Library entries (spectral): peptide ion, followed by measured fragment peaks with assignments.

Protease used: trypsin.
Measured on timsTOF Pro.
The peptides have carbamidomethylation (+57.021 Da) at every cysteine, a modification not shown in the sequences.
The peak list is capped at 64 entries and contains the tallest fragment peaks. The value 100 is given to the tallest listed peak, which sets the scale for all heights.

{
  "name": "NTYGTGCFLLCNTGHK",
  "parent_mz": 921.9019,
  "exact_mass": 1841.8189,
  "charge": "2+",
  "mz": [321.092, 334.133, 341.197, 361.144, 367.552, 379.162, 381.168, 436.187, 460.171, 485.181, 491.229, 519.218, 556.269, 586.257, 636.299, 644.279, 707.819, 716.308, 726.318, 731.353, 734.332, 767.804, 770.308, 776.305, 793.142, 811.323, 814.374, 814.861, 829.369, 829.401, 830.392, 834.997, 849.361, 864.716, 865.391, 873.415, 886.414, 898.738, 901.389, 902.946, 905.292, 905.388, 905.901, 910.863, 912.905, 915.384, 915.426, 915.457, 917.929, 918.379, 923.895, 924.448, 925.392, 927.324, 942.459, 962.465, 1011.234, 1014.423, 1072.520, 1089.534, 1250.572, 1288.544, 1306.598, 1311.573],
  "intensity": [36, 27, 31, 65, 36, 27, 20, 30, 29, 29, 26, 30, 59, 23, 40, 33, 26, 100, 19, 20, 32, 30, 24, 14, 15, 19, 48, 29, 26, 26, 32, 20, 39, 24, 41, 17, 16, 57, 32, 37, 24, 31, 17, 37, 61, 25, 56, 37, 29, 29, 56, 58, 30, 30, 20, 53, 34, 26, 27, 33, 24, 18, 26, 20],
  "assignment": ["", "", "y3", "b3-H2O", "", "b3", "", "b4", "", "", "", "b5-H2O", "", "", "", "", "", "y6", "", "", "", "", "", "", "", "", "y14(2+)", "", "", "y7", "", "", "", "", "", "", "", "", "", "", "", "", "", "", "precursor-H2O(2+)", "", "", "", "", "", "", "", "", "", "", "", "", "b9", "y9-NH3", "y9", "", "", "y11", ""]
}
ID confidence: 0.99